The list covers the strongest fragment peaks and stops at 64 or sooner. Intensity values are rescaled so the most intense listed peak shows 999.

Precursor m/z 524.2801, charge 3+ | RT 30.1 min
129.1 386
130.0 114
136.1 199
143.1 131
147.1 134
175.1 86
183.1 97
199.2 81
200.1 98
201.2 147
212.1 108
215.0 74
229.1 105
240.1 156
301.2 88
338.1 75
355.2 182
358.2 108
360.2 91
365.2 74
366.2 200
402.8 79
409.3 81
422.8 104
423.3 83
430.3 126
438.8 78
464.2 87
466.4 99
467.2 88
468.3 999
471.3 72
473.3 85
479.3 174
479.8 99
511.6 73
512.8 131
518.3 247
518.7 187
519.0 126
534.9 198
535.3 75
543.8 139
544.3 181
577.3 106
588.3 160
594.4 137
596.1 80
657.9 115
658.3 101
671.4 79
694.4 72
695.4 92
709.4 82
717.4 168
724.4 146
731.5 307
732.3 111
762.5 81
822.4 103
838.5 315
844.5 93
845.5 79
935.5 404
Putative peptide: QQDLELLHQFATK
Confidence: 99%
Alternatives: nothing close
Mods: none
Mass error: +2.1 ppm
Cleavages seen: 8 of 12
Protein's organism: Nitrosopumilus maritimus
Observed mass: 1569.818 Da
Stretches of unproven order: D3-L4, F10-T12
Ion assignments:
y1 147.1
y4 466.4
y5 594.4
y6 731.5
y6^2+ 366.2
y7 844.5
y7^2+ 422.8
y8^2+ 479.3
y9^2+ 543.8
y11^2+ 657.9
y3-18 301.2
y5-17 577.3
b2-17 240.1
b4-17 468.3
a2 229.1
y1-18 or b2^2+ 129.1
b3-17 or b6-18^2+ 355.2
y6 isotope 732.3

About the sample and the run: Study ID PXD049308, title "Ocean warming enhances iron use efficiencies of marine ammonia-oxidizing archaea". Origin (species): Nitrosopumilus maritimus SCM1. Sample conditions: strain: SCM1; material: whole cells; medium: trace metal clean medium with 1 mM ammonia. Digestion protease: trypsin. Data acquired on Orbitrap Fusion. Low-resolution MS/MS; allow 0.5 m/z on fragment masses.